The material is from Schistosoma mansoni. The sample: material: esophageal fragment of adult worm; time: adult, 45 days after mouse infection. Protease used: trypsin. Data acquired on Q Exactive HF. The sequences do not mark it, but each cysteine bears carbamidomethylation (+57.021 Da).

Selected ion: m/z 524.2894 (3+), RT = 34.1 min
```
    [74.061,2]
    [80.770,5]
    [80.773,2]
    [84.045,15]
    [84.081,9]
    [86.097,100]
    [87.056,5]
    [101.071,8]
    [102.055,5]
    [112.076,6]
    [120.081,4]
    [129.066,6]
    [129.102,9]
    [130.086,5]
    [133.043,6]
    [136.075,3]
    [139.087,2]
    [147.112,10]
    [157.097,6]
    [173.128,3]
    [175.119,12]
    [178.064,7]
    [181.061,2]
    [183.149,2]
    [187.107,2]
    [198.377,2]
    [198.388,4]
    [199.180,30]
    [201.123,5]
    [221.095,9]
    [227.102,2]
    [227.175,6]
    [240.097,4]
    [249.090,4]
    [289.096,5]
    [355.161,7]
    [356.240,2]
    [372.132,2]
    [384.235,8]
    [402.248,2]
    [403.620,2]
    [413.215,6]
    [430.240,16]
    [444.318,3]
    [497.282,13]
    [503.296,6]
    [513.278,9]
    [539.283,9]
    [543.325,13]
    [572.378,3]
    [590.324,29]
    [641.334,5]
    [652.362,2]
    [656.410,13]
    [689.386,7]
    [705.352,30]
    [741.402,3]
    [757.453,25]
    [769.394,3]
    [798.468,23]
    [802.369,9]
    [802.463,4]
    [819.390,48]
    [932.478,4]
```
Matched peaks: y1 at 147.112 | y1++ at 74.061 | y6 at 689.386 | y7 at 802.463 | b3 at 384.235 | b4 at 513.278 | b5 at 641.334 | b6 at 769.394 | y1-H2O at 129.102 | y1-NH3 at 130.086 | a3 at 356.240 | a6 at 741.402 | Imm-E-H2O at 84.045 | Imm-K-NH3 at 84.081 | Imm-L/I at 86.097 | Imm-N at 87.056 | Imm-Q at 101.071 | Imm-E at 102.055
Assignment: RQVEQQLNESLVK [99%]
Mods: none
Monoisotopic mass: 1569.8475 Da
Explained intensity: 34%
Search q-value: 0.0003
Precursor neutral mass: 1569.846 Da